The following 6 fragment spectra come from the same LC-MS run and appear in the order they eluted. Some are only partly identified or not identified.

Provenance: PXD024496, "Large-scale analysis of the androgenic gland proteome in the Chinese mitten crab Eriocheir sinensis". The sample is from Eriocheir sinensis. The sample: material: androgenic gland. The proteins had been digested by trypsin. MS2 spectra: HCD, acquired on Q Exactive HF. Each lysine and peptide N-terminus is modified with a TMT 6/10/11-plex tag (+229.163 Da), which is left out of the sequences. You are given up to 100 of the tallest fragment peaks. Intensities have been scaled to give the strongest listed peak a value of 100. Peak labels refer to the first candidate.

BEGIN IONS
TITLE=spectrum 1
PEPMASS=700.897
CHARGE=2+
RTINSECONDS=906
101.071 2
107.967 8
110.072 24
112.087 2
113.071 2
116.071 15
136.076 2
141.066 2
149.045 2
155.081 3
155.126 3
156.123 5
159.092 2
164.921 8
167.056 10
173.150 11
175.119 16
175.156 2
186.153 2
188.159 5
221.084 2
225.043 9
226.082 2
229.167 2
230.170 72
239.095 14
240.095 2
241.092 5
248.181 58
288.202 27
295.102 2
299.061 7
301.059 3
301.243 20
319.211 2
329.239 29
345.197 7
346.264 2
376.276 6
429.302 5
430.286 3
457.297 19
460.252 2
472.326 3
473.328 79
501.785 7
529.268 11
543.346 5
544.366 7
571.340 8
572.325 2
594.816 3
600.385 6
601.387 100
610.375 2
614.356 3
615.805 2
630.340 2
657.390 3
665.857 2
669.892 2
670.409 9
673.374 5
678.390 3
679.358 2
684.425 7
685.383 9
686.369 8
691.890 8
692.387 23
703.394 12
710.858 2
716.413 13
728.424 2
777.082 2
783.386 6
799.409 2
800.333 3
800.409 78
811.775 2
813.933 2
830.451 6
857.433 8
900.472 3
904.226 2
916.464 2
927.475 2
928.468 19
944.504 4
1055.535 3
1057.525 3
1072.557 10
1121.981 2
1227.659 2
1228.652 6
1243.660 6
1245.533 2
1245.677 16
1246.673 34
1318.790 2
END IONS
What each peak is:
376.276	y1
473.328	y2
544.366	y3
601.387	y4
716.413	y5
830.451	y6
944.504	y7
1072.557	y8
329.239	b1
457.297	b2
571.340	b3
685.383	b4
800.409	b5
857.433	b6
928.468	b7
927.475	y7-17
1055.535	y8-17
783.386	b5-17
301.243	a1
429.302	a2
543.346	a3
657.390	a4
900.472	a7
691.890	prec-18^2
692.387	prec-17^2
101.071	imm(Q)
230.170	tag ion
Top hit: VQNNN(deam)GAPK
Posterior probability: 0.99
Backbone bonds with an ion: 8 of 8 | Order not shown by the fragments: none

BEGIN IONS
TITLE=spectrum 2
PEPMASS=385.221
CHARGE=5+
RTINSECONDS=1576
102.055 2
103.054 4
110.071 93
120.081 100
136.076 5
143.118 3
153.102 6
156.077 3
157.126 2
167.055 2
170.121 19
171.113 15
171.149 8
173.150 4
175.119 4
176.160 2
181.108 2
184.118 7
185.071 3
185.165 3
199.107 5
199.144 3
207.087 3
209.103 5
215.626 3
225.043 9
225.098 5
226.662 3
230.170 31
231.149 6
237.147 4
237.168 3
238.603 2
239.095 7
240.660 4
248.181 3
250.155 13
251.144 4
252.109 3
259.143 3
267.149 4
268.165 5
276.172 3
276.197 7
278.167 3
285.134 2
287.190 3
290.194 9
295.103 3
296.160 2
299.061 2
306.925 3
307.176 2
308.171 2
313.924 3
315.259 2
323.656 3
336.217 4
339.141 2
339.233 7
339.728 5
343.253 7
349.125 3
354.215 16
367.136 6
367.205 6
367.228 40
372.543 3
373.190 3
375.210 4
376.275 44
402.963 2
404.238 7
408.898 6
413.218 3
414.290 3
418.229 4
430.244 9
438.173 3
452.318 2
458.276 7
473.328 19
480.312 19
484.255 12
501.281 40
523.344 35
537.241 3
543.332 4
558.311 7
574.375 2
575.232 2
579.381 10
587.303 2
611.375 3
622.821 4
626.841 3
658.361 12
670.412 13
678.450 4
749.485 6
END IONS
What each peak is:
376.275	y1
523.344	y2
670.412	y3
404.238	y4^2
587.303	y7^2
622.821	y8^2
367.228	b1
184.118	b1^2
480.312	b2
240.660	b2^2
579.381	b3
290.194	b3^2
678.450	b4
339.728	b4^2
749.485	b5
558.311	b8^2
372.543	b8^3
626.841	b9^2
418.229	b9^3
339.233	a1
452.318	a2
143.118	int(VA-28)
171.113	int(VA)
171.149	int(VV-28)
181.108	int(AH-28)
199.144	int(VV)
209.103	int(AH)
252.109	int(NH)
285.134	int(HF)
308.171	int(VAH)
367.136	int(HN(deam)N)
438.173	int(AHN(deam)N)
110.071	imm(H)
120.081	imm(F)
230.170	tag ion
Top hit: HIVVAHN(deam)NHFFK
Posterior probability: 0.75
Alternatives: HIVVAHNN(deam)HFFK (confidence 0.20)
Same sequence; the site is what is uncertain.

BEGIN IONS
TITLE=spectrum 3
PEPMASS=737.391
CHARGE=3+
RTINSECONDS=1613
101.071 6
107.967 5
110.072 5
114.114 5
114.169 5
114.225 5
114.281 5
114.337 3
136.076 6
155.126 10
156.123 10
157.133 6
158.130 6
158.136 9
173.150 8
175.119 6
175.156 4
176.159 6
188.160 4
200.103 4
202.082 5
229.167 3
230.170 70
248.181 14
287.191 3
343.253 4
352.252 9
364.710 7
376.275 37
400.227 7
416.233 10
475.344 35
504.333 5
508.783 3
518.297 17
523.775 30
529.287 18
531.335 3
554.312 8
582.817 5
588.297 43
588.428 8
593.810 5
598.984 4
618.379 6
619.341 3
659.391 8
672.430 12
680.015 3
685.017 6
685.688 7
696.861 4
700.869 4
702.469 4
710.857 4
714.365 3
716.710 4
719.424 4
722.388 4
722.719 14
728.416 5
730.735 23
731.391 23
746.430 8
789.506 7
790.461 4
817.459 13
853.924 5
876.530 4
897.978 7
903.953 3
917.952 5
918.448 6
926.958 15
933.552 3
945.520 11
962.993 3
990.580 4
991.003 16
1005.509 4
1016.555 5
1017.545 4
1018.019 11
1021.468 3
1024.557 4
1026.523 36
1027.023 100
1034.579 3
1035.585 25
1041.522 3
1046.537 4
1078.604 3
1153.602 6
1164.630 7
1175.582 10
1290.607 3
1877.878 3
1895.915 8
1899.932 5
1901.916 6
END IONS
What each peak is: nothing assigned
Top hit: unknown

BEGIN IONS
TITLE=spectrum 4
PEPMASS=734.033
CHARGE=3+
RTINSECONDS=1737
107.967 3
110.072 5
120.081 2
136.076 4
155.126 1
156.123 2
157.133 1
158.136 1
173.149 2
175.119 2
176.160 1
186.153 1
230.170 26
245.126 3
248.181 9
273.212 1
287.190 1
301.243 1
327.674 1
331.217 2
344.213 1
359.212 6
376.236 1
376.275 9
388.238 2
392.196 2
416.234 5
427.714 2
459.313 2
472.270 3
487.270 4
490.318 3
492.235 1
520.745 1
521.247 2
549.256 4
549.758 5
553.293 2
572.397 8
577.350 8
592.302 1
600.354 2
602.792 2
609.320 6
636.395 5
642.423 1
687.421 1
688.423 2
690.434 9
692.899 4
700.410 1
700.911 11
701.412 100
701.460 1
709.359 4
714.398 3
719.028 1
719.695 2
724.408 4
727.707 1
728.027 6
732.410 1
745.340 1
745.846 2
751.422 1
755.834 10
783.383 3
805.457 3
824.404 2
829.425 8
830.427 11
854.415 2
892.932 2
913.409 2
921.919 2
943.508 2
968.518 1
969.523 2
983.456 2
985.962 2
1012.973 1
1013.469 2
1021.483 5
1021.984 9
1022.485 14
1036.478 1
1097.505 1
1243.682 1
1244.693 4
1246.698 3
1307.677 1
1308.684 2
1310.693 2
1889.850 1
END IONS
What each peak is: nothing assigned
Top hit: unknown

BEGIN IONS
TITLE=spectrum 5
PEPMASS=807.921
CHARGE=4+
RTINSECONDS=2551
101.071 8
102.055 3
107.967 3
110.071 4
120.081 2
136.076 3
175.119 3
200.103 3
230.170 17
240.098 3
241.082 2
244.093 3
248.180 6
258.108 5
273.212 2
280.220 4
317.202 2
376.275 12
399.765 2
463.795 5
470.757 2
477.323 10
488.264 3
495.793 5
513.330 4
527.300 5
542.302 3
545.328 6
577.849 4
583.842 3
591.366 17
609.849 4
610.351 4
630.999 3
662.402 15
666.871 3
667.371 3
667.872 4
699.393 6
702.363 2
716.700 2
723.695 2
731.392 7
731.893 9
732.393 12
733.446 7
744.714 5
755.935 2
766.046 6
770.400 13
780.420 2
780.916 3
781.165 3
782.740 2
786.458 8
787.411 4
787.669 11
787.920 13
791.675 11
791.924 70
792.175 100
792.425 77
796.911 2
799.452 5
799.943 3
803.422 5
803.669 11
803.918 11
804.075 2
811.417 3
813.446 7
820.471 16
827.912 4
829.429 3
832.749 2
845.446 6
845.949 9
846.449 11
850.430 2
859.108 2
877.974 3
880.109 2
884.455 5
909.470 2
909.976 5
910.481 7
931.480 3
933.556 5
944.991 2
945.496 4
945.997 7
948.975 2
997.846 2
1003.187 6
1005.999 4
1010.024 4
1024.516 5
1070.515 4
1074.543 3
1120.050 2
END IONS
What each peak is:
376.275	y1
477.323	y2
591.366	y3
662.402	y4
733.446	y5
820.471	y6
933.556	y7
770.400	y12^2
827.912	y13^2
884.455	y14^2
948.975	y15^2
1005.999	y16^2
1070.515	y17^2
1120.050	y18^2
495.793	b4^2
545.328	b5^2
609.849	b6^2
666.871	b7^2
731.392	b8^2
845.446	b10^2
909.470	b11^2
944.991	b12^2
791.924	prec-64^4
803.422	prec-18^4
803.669	prec-17^4
101.071	imm(Q)
102.055	imm(E)
230.170	tag ion
610.351	b6^2 M+1
667.371	b7^2 M+1
667.872	b7^2 M+2
731.893	b8^2 M+1
732.393	b8^2 M+2
792.175	prec-64^4 M+1
792.425	prec-64^4 M+2
803.918	prec-17^4 M+1
845.949	b10^2 M+1
846.449	b10^2 M+2
945.496	b12^2 M+1
945.997	b12^2 M+2
Top hit: KM(ox)QQVENELDQAQEQLSAANTK with a sodium ion in place of a proton (+21.982 Da) (unlocalised)
Posterior probability: 0.90

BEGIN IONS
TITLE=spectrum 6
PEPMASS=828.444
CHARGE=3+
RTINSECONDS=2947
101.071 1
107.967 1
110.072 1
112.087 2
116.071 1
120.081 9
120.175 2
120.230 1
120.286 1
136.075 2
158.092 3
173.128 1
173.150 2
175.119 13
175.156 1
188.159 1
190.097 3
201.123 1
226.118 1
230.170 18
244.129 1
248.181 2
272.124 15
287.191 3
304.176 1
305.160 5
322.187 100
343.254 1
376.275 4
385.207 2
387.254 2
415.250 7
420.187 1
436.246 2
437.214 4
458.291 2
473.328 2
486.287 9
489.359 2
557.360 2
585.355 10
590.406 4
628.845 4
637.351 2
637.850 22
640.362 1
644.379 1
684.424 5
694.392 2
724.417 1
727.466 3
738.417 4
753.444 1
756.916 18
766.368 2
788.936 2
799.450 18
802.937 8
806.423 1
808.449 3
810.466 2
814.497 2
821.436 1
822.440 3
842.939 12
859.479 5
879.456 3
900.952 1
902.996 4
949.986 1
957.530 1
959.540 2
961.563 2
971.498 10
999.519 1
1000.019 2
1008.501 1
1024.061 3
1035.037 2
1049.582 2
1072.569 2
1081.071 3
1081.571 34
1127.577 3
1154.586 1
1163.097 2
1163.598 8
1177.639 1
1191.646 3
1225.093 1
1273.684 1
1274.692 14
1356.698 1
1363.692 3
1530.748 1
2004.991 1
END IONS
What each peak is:
175.119	y1
322.187	y2
437.214	y3
766.368	y6
879.456	y7
1008.501	y8
756.916	y10^2
842.939	y12^2
949.986	y14^2
999.519	y15^2
1035.037	y16^2
287.191	b1
415.250	b2
486.287	b3
585.355	b4
684.424	b5
799.450	b6
971.498	b8
738.417	b10^2
802.937	b11^2
859.479	b12^2
902.996	b13^2
959.540	b14^2
1024.061	b15^2
1081.571	b16^2
158.092	y1-17
304.176	y2-18
305.160	y2-17
420.187	y3-17
1072.569	b16-18^2
387.254	a2
458.291	a3
557.360	a4
822.440	prec-18^3
173.128	int(IS-28)
201.123	int(IS)
272.124	int(VN(deam)G)
385.207	int(AVVN(deam))
101.071	imm(Q)
112.087	imm(R-17)
120.081	imm(F)
230.170	tag ion
1000.019	y15^2 M+1
Top hit: GQAVVN(deam)GDFKEISLEDFR
Posterior probability: 0.99
Backbone bonds with an ion: 15 of 17 | Order not shown by the fragments: G7-D8, F9-K10